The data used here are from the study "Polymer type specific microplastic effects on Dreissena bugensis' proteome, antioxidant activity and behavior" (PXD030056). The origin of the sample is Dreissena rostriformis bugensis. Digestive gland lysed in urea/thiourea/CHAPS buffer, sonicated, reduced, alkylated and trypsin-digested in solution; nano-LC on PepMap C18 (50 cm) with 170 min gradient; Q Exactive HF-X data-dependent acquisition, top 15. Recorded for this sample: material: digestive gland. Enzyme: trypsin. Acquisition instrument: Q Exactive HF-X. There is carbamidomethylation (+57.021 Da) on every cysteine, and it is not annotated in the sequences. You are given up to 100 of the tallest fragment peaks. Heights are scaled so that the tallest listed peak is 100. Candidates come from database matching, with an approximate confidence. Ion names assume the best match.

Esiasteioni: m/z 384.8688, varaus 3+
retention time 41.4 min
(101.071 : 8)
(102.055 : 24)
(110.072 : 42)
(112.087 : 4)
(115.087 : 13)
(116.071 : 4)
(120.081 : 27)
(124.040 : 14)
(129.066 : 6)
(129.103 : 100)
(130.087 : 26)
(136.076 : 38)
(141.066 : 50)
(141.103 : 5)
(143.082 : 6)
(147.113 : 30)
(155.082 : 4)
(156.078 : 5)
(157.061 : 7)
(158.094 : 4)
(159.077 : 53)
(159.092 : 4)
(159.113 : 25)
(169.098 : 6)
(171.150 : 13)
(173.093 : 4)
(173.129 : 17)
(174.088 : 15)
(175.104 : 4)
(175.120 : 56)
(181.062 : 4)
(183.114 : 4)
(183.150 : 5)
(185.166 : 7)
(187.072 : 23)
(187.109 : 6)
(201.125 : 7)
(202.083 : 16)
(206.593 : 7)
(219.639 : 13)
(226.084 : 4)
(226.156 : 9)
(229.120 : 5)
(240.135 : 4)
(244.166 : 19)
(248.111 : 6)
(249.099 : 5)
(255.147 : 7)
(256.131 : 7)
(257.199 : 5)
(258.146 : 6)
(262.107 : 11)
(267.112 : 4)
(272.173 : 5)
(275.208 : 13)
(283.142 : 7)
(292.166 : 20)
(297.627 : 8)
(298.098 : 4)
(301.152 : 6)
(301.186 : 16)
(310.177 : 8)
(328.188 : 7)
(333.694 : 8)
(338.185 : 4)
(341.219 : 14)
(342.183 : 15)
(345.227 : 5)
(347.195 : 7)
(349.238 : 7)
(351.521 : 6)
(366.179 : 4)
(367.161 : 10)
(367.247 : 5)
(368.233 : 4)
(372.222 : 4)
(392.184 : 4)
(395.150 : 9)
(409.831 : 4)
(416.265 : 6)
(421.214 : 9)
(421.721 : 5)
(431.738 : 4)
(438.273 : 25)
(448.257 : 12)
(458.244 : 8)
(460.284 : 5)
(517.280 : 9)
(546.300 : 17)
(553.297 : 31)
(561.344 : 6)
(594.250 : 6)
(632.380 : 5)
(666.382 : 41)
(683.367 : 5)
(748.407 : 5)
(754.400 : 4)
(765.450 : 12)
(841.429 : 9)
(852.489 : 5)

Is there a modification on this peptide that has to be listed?
No, none to report.

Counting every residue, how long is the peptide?
A total of 10 residues.

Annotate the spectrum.
147.11 y1, 275.21 y2, 438.27 y3, 219.64 y3++, 553.30 y4, 666.38 y5, 333.69 y5++, 765.45 y6, 852.49 y7, 187.07 b2, 129.10 y1-H2O, 130.09 y1-NH3, 257.20 y2-H2O, 159.08 a2, 283.14 int. NSV-H2O, 301.15 int. NSV, 328.19 int. VLD, 392.18 int. LDY, 102.06 imm E, 136.08 imm Y

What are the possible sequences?
GENSVLDYKK (high, 99%)

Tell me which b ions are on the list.
b2.